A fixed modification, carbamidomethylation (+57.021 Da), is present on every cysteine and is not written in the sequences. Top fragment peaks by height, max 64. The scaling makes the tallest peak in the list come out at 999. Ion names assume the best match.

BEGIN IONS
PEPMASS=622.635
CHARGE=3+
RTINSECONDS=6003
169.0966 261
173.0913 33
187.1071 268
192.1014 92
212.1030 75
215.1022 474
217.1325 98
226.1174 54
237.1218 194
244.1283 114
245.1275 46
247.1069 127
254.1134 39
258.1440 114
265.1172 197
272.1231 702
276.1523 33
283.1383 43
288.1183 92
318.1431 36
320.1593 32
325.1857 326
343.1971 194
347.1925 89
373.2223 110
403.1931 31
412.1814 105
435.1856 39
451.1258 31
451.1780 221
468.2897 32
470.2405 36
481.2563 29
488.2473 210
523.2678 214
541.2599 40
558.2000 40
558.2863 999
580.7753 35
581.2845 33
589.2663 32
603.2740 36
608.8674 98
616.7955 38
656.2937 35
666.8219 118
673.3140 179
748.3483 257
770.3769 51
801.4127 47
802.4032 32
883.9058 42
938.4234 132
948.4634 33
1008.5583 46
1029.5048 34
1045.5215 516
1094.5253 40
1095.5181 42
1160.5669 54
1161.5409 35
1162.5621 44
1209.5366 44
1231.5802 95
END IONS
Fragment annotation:
ion	m/z
y2 +EK	276.1523
y3 +A	347.1925
y5 +PN	558.2863
y6 +D	673.3140
y7 +K	801.4127
y8 +F	948.4634
y9 +P	1045.5215
y9(2+)	523.2678
y10 +D	1160.5669
y10(2+)	580.7753
y11 +A	1231.5802
y12(2+) +T	666.8219
y13(2+) +Y	748.3483
y16(2+) +DGV	883.9058
b2 +VD	215.1022
b3 +G	272.1231
y2-H2O	258.1440
y5-NH3	541.2599
y6-NH3	656.2937
b3-H2O	254.1134
a2	187.1071
a3	244.1283
int. TA	173.0913
int. PN	212.1030
int. PF-CO	217.1325
int. YT-CO	237.1218
int. PF	245.1275
int. YT-H2O	247.1069
int. YT	265.1172
int. PNA	283.1383
int. TAD	288.1183
int. GVY	320.1593
int. PFK	373.2223
int. PNAE	412.1814
int. DGVY	435.1856
int. YTAD	451.1780
int. DPFK	488.2473
Candidate sequences:
  VDGVYTADPFKDPNAEK (prob. 0.99)
Elemental formula: C83H124N20O29
Matched intensity: 76%
Backbone bonds with an ion: 14 of 16
From protein: Uridylate kinase (pyrH, O82852)
Residues: 170-186
Organism: Pseudomonas aeruginosa
Stretches of unproven order: P13-N14, E16-K17

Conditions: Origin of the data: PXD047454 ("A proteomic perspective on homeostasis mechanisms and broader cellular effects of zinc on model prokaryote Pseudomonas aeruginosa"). The sample originates from Pseudomonas aeruginosa PAO1. Proteomic study of how zinc availability affects Pseudomonas aeruginosa, comparing cultures grown in M9 minimal medium with or without 14.2 µM added Zn2+. Strain MPAO1 and a cntM knockout unable to make the zinc-complexing metabolite pseudopaline were used, with biological triplicates analysed by both DDA and DIA. Recorded for this sample: material: cells; medium: M9 minimal medium; time: 16 h (mid-log phase). Proteins were proteolysed with trypsin. Run on Q Exactive.